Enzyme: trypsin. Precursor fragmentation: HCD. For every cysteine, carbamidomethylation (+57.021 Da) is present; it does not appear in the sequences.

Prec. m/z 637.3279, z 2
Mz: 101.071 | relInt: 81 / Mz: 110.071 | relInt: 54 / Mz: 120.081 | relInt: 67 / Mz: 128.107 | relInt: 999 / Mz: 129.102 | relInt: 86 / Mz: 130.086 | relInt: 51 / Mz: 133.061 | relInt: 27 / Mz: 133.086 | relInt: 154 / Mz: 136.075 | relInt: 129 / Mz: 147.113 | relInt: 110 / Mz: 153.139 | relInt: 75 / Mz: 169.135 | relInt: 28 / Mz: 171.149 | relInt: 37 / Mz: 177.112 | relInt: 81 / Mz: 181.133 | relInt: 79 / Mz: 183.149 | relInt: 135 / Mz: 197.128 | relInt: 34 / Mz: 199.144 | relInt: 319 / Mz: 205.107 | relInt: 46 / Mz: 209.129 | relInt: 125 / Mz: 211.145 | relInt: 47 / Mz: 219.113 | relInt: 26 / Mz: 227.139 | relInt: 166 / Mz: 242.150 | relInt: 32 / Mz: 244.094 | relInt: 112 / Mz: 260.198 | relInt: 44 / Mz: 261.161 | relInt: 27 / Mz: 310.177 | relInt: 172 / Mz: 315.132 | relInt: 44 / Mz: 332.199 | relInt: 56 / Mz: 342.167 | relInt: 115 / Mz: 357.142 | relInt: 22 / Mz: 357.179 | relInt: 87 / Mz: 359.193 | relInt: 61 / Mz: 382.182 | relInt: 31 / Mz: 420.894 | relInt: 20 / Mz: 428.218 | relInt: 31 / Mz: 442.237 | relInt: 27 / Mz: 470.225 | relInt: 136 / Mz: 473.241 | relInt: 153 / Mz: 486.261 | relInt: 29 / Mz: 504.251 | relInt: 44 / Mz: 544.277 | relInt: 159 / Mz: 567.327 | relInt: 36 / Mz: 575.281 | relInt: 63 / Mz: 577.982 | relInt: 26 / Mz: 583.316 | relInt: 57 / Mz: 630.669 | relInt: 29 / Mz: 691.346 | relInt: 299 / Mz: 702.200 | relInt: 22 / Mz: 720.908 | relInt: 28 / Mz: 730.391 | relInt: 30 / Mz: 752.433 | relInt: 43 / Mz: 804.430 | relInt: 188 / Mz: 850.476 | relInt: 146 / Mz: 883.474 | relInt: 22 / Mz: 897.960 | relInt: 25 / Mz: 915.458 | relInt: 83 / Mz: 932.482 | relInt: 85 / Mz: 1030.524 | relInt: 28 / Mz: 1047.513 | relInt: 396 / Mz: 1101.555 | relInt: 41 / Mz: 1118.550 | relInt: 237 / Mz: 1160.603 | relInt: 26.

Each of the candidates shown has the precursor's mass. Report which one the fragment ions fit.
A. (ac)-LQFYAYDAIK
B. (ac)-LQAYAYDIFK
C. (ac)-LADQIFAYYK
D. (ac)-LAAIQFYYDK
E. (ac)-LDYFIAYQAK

C, sequence (ac)-LADQIFAYYK.

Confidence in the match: high
Assignments:
| m/z | ion |
|---|---|
| 101.071 | imm Q |
| 120.081 | imm F |
| 128.107 | a1 |
| 129.102 | y1-H2O |
| 130.086 | y1-NH3 |
| 136.075 | imm Y |
| 147.113 | y1 |
| 199.144 | a2 |
| 209.129 | b2-H2O |
| 219.113 | int. FA |
| 227.139 | b2 |
| 242.150 | int. QI |
| 244.094 | int. DQ |
| 261.161 | int. IF |
| 310.177 | y2 |
| 315.132 | int. ADQ |
| 332.199 | int. IFA |
| 342.167 | b3 |
| 357.179 | int. DQI |
| 470.225 | b4 |
| 473.241 | y3 |
| 544.277 | y4 |
| 583.316 | b5 |
| 691.346 | y5 |
| 804.430 | y6 |
| 915.458 | y7-NH3 |
| 932.482 | y7 |
| 1047.513 | y8 |
| 1118.550 | y9 |